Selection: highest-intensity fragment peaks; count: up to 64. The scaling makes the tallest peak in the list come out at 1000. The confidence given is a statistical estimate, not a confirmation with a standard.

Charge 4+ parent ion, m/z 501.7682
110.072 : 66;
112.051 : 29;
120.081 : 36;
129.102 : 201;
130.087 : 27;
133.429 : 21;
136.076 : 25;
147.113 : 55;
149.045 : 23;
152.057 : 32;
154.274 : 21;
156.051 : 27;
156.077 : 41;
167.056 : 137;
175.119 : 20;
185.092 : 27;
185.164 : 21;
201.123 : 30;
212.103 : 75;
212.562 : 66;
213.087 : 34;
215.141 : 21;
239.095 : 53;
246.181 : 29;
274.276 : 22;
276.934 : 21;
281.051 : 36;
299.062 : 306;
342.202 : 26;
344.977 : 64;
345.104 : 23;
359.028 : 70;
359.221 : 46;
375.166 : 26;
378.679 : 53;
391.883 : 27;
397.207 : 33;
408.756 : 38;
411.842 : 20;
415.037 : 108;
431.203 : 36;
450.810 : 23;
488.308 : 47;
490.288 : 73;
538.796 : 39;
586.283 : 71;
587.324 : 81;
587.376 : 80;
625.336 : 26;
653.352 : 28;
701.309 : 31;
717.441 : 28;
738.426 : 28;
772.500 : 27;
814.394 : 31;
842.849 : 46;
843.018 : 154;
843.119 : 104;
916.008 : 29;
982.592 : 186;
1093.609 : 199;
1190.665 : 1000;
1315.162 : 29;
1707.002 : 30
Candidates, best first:
  LKGGDDLDPNYVLSSRVR, 90%
Molecular formula: C86H142N26O29
Monoisotopic mass: 2003.0436 Da
Intensity explained: 39%
Backbone bonds with an ion: 8 of 17
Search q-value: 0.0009
From protein: Creatine kinase M-type (CKM, P06732)
Organism: Homo sapiens
Neutral mass: 2003.044 Da
Order not fixed by the main ion series: L1-D6, L13-V17
Annotated peaks: y1 +R = 175.119, y6 = 717.441, y6^2 = 359.221, y7^2 +V = 408.756, y8^2 +Y = 490.288, y9 +N = 1093.609, y10 +P = 1190.665, y11^2 +D = 653.352, b6 = 586.283, b8 +LD = 814.394, y5-17 = 587.324, y9-17^2 = 538.796, int(GGDD) = 345.104, int(PNY) = 375.166, immonium Y = 136.076

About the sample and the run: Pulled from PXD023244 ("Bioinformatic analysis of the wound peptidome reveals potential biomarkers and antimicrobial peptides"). The sample originates from Homo sapiens. Sample conditions: material: wound fluid; method: Q Exactive HF-X, label free, data-dependent acquisition. Prep note: protease digestion skipped.